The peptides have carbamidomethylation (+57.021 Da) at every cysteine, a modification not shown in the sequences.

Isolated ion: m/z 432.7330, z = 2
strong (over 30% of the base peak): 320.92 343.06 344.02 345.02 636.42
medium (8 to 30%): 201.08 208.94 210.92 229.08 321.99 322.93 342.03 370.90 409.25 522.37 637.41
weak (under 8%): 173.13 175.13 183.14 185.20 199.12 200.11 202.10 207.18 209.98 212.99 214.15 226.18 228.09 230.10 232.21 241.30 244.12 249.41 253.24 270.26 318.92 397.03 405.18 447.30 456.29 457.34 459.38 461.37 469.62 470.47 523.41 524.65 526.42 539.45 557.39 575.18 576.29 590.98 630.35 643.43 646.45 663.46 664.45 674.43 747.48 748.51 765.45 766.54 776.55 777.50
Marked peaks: 175.13 y1; 201.08 a2; 229.08 b2; 343.06 b3; 409.25 y3; 456.29 b4; 457.34 b4 isotope; 522.37 y4; 523.41 y4 isotope; 636.42 y5; 637.41 y5 isotope; 765.45 y6; 766.54 y6 isotope
Plausible peptides: {"VENISFR": 0.95}
Modifications: none
Calculated mass: 863.4501 Da
Precursor mass error: +1.5 ppm
Matched intensity: 40%
Bonds covered: 5 of 6
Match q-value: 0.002
Neutral mass: 863.451 Da
Order taken from the database: S5-F6

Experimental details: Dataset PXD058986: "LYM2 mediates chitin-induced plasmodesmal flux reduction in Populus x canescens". The biological source of the sample is Populus tremula x Populus alba. For digestion, trypsin was used. Recorded on LTQ Orbitrap Velos. Expect fragment mass errors of up to 0.5 m/z.